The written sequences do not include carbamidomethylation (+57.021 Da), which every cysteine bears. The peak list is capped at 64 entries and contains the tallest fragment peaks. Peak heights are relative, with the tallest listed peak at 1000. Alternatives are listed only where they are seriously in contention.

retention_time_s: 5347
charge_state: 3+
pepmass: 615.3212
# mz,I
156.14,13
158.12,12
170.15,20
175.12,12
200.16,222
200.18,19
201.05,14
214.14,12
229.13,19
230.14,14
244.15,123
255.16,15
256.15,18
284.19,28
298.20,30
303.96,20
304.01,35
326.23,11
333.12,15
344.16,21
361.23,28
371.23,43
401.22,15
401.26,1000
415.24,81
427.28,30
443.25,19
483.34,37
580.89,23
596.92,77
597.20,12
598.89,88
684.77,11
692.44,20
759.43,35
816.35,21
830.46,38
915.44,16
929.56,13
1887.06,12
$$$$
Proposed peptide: MQINAEEVVAGDLVEVK 90%
Modified residues: none
Chemical formula: C79H134N20O28S
Calculated mass: 1842.9397 Da
Precursor error: +1.1 ppm
Cleavages seen: 4 of 16
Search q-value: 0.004
Protein match: Sodium/potassium-transporting ATPase subunit alpha (atp1a3b, Q4KMK4)
Residues: 178-194
Measured neutral mass: 1842.942 Da
Assigned peaks: 759.43 is y7; 830.46 is y8 +A; 816.35 is b7; 915.44 is b8 +V

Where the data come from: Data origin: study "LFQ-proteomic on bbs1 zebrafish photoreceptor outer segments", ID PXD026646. The sample was sourced from Danio rerio. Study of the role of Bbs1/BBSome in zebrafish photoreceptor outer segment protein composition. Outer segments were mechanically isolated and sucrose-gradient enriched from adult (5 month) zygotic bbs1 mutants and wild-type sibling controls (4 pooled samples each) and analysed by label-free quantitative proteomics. The peptides come from proteins digested with trypsin. Instrument used: Q Exactive HF. Fragmentation used: HCD.